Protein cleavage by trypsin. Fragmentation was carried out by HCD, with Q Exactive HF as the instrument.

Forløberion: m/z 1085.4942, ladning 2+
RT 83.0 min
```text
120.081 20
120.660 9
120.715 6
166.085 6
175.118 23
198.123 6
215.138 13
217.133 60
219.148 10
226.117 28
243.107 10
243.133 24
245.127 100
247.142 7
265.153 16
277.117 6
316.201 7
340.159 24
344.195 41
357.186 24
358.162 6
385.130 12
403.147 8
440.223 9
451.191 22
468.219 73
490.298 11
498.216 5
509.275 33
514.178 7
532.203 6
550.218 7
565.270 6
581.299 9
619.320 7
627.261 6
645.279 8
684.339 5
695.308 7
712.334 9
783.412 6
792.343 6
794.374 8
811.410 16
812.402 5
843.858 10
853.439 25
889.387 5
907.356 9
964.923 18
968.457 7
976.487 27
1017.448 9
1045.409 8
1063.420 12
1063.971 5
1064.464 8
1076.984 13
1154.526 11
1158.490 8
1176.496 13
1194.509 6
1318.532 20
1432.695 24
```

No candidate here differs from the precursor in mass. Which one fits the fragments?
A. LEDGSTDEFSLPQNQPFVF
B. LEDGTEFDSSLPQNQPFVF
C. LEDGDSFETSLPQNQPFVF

The answer is LEDGTEFDSSLPQNQPFVF, option B. How many b and y ions match? 7 for A, 10 for B and 7 for C.

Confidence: very strong
Fragment assignments: 120.081 Imm-F | 166.085 y1+ | 215.138 a2+ | 243.133 b2+ | 247.142 y2-H2O+ | 265.153 y2+ | 340.159 internal PQN | 344.195 internal PFV | 358.162 b3+ | 403.147 internal EDGT | 468.219 internal PQNQ | 498.216 b5-H2O+ | 509.275 y4+ | 565.270 internal PQNQP | 627.261 b6-H2O+ | 645.279 b6+ | 792.343 b7+ | 907.356 b8+ | 976.487 y8+ | 1063.420 b10-H2O+ | 1076.984 p-NH3++ | 1176.496 b11-H2O+ | 1194.509 b11+